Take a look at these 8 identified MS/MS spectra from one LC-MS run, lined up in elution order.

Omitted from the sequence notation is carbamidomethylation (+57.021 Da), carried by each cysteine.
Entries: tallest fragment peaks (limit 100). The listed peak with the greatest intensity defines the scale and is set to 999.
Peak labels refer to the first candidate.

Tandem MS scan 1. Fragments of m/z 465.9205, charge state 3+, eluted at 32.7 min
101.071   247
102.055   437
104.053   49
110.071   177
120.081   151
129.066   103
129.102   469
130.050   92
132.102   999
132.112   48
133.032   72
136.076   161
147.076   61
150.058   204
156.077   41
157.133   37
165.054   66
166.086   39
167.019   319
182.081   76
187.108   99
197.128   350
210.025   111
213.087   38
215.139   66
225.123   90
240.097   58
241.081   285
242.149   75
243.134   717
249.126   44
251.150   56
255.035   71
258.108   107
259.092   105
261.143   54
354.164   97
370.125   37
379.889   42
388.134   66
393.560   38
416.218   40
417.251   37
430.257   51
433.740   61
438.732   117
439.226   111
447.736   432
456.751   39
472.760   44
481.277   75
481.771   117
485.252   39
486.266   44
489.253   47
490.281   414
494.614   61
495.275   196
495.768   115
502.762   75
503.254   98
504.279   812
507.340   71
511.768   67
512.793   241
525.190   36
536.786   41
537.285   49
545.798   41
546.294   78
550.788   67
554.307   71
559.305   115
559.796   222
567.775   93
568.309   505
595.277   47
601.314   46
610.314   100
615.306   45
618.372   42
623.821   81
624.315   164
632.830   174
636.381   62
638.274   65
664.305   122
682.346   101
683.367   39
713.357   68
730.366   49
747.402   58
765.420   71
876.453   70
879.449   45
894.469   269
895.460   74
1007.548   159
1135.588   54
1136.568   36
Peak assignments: 101.071 Imm-Q; 102.055 Imm-E; 110.071 Imm-H; 129.102 b_2 2+; 132.102 y_1; 240.097 int. QE-H2O; 241.081 int. EE-H2O; 242.149 int. IQ; 243.134 y_2-H2O; 251.150 int. LH; 258.108 int. QE; 259.092 int. EE; 261.143 y_2; 370.125 int. EEE-H2O; 388.134 int. EEE; 438.732 b_7-H2O 2+; 439.226 b_7-NH3 2+; 447.736 b_7 2+; 495.275 b_8-H2O 2+; 495.768 b_8-NH3 2+; 504.279 b_8 2+; 507.340 b_4; 525.190 int. HEEE; 559.305 b_9-H2O 2+; 559.796 b_9-NH3 2+; 568.309 b_9 2+; 618.372 b_5-H2O; 623.821 b_10-H2O 2+; 624.315 b_10-NH3 2+; 632.830 b_10 2+; 636.381 b_5; 765.420 b_6; 876.453 b_7-H2O; 894.469 b_7; 1007.548 b_8
Peptide: KKLHEEEIQEL [high]
Chemical formula: C61H102N16O21; Share of listed intensity explained: 58%; Order not shown by the fragments: L3-H4

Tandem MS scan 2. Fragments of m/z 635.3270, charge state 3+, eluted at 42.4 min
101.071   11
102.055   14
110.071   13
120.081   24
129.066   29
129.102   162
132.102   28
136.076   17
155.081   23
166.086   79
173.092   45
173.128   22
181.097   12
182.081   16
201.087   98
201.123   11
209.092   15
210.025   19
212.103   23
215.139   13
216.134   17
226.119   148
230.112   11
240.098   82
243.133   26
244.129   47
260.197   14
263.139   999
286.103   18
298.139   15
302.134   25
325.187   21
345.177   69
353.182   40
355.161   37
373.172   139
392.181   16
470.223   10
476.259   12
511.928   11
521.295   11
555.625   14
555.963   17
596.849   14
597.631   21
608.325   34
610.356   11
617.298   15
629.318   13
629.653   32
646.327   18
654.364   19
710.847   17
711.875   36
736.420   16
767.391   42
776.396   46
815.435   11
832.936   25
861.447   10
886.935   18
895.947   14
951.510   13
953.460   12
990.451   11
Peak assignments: 101.071 Imm-Q; 102.055 Imm-E; 132.102 y_1; 212.103 a_2; 240.098 b_2; 260.197 y_2; 325.187 a_3; 353.182 b_3; 476.259 y_9 2+; 521.295 y_5; 555.625 y_15 3+; 555.963 y_15 3+ 13C; 596.849 y_11 2+; 608.325 y_6; 629.318 precursor-H2O 3+; 629.653 precursor-NH3 3+; 654.364 y_12 2+; 711.875 y_13 2+; 736.420 y_7; 767.391 y_14-H2O 2+; 776.396 y_14 2+; 832.936 y_15 2+; 886.935 b_16 2+; 951.510 y_9; 953.460 b_8
Peptide: (pyro)-QQLEDDKLSQKSSSSKL [high]
Chemical formula: C79H134N22O32; Share of listed intensity explained: 21%; Order not shown by the fragments: Q1-Q2, K7-L8, S9-Q10

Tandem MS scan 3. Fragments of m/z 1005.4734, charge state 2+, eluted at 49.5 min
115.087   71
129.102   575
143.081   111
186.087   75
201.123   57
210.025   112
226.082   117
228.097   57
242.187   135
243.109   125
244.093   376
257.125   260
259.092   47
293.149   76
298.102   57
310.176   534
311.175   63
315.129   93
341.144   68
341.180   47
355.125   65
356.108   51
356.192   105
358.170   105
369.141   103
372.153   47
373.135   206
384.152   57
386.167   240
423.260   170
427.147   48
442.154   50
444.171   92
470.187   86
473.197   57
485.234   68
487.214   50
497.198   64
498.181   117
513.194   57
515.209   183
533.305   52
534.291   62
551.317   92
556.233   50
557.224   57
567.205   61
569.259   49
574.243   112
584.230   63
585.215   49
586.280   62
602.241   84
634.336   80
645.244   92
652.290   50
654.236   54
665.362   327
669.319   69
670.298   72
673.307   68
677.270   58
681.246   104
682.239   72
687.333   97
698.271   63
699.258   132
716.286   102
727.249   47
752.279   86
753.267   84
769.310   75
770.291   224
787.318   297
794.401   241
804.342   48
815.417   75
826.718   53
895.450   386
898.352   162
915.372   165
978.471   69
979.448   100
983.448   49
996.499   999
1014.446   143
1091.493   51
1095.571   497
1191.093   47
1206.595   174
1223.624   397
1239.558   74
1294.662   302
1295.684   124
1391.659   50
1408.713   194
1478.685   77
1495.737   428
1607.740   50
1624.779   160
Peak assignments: 115.087 a_2; 143.081 b_2; 186.087 int. AN; 201.123 int. VT; 226.082 int. NE-H2O; 242.187 int. LK; 243.109 int. NQ; 244.093 int. NE; 257.125 b_3; 259.092 int. EE; 293.149 y_2-NH3; 310.176 y_2; 315.129 int. ANE; 355.125 int. NEE-H2O; 356.192 int. NQL; 358.170 a_4; 369.141 b_4-NH3; 372.153 int. ENQ; 373.135 int. NEE; 386.167 b_4; 423.260 y_3; 444.171 int. ANEE; 473.197 int. TENQ; 485.234 int. ENQL; 487.214 a_5; 497.198 b_5-H2O; 498.181 b_5-NH3; 515.209 b_5; 533.305 y_4-H2O; 534.291 y_4-NH3; 551.317 y_4; 574.243 a_6; 584.230 b_6-H2O; 585.215 b_6-NH3; 602.241 b_6; 665.362 y_5; 698.271 b_7-H2O; 699.258 b_7-NH3; 716.286 b_7; 769.310 b_8-H2O; 770.291 b_8-NH3; 787.318 b_8; 794.401 y_6; 895.450 y_7; 898.352 b_9-NH3; 915.372 b_9; 996.499 y_8; 1014.446 b_10; 1095.571 y_9; 1206.595 y_10-NH3; 1223.624 y_10; 1294.662 y_11; 1408.713 y_12; 1495.737 y_13; 1607.740 y_14-NH3; 1624.779 y_14
Peptide: AANEESNAQVTTENQLKY [high]
Chemical formula: C83H132N24O34; Share of listed intensity explained: 74%; Order not shown by the fragments: K17-Y18

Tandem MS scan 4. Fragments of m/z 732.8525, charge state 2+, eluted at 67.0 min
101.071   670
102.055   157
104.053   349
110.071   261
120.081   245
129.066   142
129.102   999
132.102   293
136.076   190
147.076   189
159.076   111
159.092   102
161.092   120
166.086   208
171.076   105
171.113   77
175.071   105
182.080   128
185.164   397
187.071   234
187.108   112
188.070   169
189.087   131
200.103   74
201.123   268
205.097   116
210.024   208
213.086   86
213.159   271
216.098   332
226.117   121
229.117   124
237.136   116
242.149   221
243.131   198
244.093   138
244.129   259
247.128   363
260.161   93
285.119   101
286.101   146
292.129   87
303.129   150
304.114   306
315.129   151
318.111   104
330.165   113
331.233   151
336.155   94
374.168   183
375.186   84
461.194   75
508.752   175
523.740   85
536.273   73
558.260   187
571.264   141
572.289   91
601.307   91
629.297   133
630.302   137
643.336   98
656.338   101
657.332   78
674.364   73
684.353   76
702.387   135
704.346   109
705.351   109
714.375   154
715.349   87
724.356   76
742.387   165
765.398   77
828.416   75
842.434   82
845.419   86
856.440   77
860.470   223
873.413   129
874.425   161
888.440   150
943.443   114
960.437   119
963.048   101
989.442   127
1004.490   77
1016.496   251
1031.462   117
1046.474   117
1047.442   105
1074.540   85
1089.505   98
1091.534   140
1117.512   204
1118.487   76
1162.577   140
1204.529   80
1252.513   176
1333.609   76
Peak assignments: 101.071 Imm-Q; 102.055 Imm-E; 104.053 Imm-M; 132.102 y_1; 147.076 a_2; 175.071 b_2; 229.117 y_2-H2O; 247.128 y_2; 285.119 b_3-H2O; 286.101 b_3-NH3; 303.129 b_3; 315.129 int. GEQ; 318.111 int. MAD; 374.168 b_4; 461.194 b_5; 508.752 b_10 2+; 702.387 b_7; 888.440 b_9; 1004.490 y_9; 1016.496 b_10; 1091.534 y_10; 1162.577 y_11; 1333.609 b_13
Peptide: SSQASKLGEQMADL [high]
Chemical formula: C59H101N17O24S; Share of listed intensity explained: 27%; Order not shown by the fragments: K6-L7, G8-E9, M11-A12

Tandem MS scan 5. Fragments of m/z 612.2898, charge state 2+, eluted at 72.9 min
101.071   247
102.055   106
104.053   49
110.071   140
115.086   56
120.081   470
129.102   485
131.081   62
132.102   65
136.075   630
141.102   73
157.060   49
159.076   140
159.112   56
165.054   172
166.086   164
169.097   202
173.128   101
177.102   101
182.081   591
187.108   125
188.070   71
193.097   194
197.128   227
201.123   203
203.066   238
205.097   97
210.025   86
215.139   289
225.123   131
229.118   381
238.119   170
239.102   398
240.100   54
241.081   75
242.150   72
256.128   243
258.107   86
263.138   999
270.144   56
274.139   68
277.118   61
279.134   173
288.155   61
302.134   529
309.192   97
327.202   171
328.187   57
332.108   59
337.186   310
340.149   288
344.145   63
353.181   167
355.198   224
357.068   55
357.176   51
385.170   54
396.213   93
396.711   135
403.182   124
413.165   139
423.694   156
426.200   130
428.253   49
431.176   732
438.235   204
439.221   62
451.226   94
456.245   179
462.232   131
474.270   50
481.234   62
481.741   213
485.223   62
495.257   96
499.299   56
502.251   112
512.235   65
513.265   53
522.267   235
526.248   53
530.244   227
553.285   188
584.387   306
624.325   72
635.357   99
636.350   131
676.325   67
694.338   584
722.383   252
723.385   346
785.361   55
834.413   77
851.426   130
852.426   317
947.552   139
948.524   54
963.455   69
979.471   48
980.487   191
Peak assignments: 102.055 Imm-E; 136.075 Imm-Y; 182.081 y_1; 203.066 b_2; 238.119 int. PAS-H2O; 239.102 y_2; 256.128 int. PAS; 270.144 int. SVT-H2O; 274.139 a_3; 288.155 int. SVT; 302.134 b_3; 328.187 int. VEV; 340.149 y_3; 344.145 int. DVE; 355.198 int. VPAS; 403.182 a_4; 413.165 b_4-H2O; 431.176 b_4; 439.221 y_4; 456.245 int. PASVT; 502.251 a_5; 512.235 b_5-H2O; 513.265 int. PASVTG; 526.248 y_5; 530.244 b_5; 676.325 y_7-H2O; 694.338 y_7; 785.361 b_8
Peptide: SDVEVPASVTGY [high]
Chemical formula: C53H82N12O21; Share of listed intensity explained: 36%; Order not shown by the fragments: S1-D2, P6-A7
Likely also present: ELQESIAREF, charge 2, m/z 611.31; its peaks: 166.086 y_1; 451.226 y_3; 522.267 y_4; 722.383 y_6; 851.426 y_7

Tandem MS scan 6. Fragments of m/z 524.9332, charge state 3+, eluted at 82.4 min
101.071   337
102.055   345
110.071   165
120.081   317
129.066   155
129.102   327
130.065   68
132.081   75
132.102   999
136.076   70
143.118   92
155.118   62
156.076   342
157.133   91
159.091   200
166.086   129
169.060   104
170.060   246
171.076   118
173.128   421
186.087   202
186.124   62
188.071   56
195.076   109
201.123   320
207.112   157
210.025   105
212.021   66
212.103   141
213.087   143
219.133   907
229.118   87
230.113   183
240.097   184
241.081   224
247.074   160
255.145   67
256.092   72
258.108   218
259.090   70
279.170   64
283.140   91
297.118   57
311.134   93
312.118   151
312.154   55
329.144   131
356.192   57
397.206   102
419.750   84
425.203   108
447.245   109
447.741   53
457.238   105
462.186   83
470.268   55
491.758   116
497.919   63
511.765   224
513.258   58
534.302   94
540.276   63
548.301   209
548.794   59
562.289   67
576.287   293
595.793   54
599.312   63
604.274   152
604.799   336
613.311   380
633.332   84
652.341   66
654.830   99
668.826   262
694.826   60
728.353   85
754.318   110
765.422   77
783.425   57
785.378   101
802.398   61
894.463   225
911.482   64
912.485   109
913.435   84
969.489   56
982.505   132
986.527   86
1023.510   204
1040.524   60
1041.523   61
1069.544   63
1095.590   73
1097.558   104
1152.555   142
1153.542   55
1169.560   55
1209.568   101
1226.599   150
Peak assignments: 101.071 a_1; 102.055 Imm-E; 132.102 y_1; 186.087 int. GQ; 201.123 y_2-H2O; 219.133 y_2; 230.113 a_2; 240.097 b_2-H2O; 241.081 b_2-NH3; 258.108 b_2; 259.090 int. EE; 311.134 b_3-H2O; 312.118 b_3-NH3; 329.144 b_3; 425.203 b_4-NH3; 447.245 b_8-H2O 2+; 447.741 b_8-NH3 2+; 470.268 int. ARLE; 511.765 b_9-H2O 2+; 513.258 b_5; 576.287 b_10-H2O 2+; 604.799 b_11-H2O 2+; 652.341 b_6-NH3; 668.826 b_12-H2O 2+; 765.422 b_7-NH3; 894.463 b_8-NH3; 911.482 b_8; 1023.510 b_9-NH3; 1040.524 b_9; 1041.523 b_9 13C; 1152.555 b_10-NH3; 1169.560 b_10; 1209.568 b_11-NH3; 1226.599 b_11
Peptide: QEALARLEEEGQSL [high]
Chemical formula: C65H109N19O26; Share of listed intensity explained: 48%; Order not shown by the fragments: Q1-E2, L4-A5, R6-E8

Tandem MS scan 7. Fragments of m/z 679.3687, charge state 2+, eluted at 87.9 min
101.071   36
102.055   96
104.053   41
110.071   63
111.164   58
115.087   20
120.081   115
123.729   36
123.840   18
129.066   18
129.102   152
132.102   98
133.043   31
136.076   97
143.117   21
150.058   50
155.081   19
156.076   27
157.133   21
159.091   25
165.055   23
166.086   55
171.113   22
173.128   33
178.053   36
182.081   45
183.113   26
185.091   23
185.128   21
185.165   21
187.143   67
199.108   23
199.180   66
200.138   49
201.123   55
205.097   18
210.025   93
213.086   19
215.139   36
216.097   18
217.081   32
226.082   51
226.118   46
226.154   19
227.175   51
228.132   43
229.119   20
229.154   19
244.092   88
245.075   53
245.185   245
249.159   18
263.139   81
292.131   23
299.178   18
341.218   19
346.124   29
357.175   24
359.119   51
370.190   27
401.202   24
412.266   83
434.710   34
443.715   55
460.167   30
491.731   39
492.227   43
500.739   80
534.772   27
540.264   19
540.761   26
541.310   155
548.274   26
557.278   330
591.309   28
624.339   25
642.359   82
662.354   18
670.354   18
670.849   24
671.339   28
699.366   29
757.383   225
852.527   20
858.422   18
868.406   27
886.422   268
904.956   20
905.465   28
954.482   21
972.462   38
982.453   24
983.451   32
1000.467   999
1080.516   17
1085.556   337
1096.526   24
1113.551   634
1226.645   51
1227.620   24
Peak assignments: 102.055 Imm-E; 132.102 y_1; 157.133 int. AL-CO; 185.128 int. AL; 200.138 int. NL-CO; 216.097 int. EN-CO; 217.081 int. TD; 226.082 int. EN-H2O; 227.175 y_2-H2O; 228.132 int. NL; 244.092 int. EN; 245.075 int. DE; 245.185 y_2; 299.178 b_3; 341.218 int. NLL; 346.124 int. ETD; 357.175 int. ENL; 359.119 int. DEN; 370.190 b_7-H2O 2+; 412.266 b_4; 434.710 b_8-H2O 2+; 443.715 b_8 2+; 460.167 int. TDEN; 491.731 b_9-H2O 2+; 492.227 b_9-NH3 2+; 500.739 b_9 2+; 541.310 b_5; 548.274 b_10-H2O 2+; 557.278 b_10 2+; 624.339 b_6-H2O; 642.359 b_6; 670.849 precursor-NH3 2+; 757.383 b_7; 868.406 b_8-H2O; 886.422 b_8; 982.453 b_9-H2O; 983.451 b_9-NH3; 1000.467 b_9; 1085.556 a_10; 1096.526 b_10-NH3; 1113.551 b_10; 1226.645 b_11
Peptide: RAALETDENLLL [high]
Chemical formula: C58H100N16O21; Share of listed intensity explained: 69%; Order not shown by the fragments: R1-A3

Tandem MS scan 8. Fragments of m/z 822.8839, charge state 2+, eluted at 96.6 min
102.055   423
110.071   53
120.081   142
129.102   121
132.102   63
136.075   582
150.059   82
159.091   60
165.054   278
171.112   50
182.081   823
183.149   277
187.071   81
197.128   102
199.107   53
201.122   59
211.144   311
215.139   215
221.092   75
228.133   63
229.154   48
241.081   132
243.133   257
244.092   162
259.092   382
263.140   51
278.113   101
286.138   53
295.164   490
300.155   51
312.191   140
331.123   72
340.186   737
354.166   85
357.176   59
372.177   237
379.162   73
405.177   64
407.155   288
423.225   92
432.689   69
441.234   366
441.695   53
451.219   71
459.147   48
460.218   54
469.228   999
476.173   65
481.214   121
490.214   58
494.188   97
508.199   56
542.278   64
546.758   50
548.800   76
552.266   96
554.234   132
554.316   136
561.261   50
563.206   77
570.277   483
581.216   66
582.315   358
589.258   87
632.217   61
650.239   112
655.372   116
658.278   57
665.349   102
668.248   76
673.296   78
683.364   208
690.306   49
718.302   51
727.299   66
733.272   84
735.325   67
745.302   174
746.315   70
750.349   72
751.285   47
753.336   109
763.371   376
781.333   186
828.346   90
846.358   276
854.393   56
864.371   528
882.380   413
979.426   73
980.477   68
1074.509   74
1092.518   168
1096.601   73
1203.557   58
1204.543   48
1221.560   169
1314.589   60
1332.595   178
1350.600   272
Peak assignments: 102.055 Imm-E; 136.075 Imm-Y; 182.081 y_1; 221.092 b_2; 244.092 int. GGE; 278.113 b_3; 295.164 y_2; 312.191 int. ITP; 331.123 int. GGES; 340.186 int. PLE; 354.166 int. LEE-H2O; 372.177 int. LEE; 379.162 a_4; 407.155 b_4; 441.234 int. TPLE; 469.228 int. PLEE; 476.173 b_5-H2O; 494.188 b_5; 563.206 b_6-H2O; 581.216 b_6; 582.315 int. PLEEL; 650.239 b_7-H2O; 668.248 b_7; 753.336 a_8; 781.333 b_8; 854.393 a_9; 864.371 b_9-H2O; 882.380 b_9; 979.426 b_10; 1074.509 b_11-H2O; 1092.518 b_11; 1203.557 b_12-H2O; 1221.560 b_12; 1332.595 b_13-H2O; 1350.600 b_13
Peptide: YGGESSSITPLEELY [high]
Chemical formula: C73H109N15O28; Share of listed intensity explained: 55%; Order not shown by the fragments: Y1-G2

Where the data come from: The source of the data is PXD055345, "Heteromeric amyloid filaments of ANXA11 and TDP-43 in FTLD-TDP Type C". Source organism: Homo sapiens. Recorded for this sample: material: prefrontal cortex, sarkosyl-insoluble filament extract; clinical group: FTLD-TDP type C; extract: sarkosyl-insoluble, chymotrypsin digest; fraction: 1. Peptides were produced with chymotrypsin as the protease. MS/MS on Q Exactive Plus, fragmentation by HCD.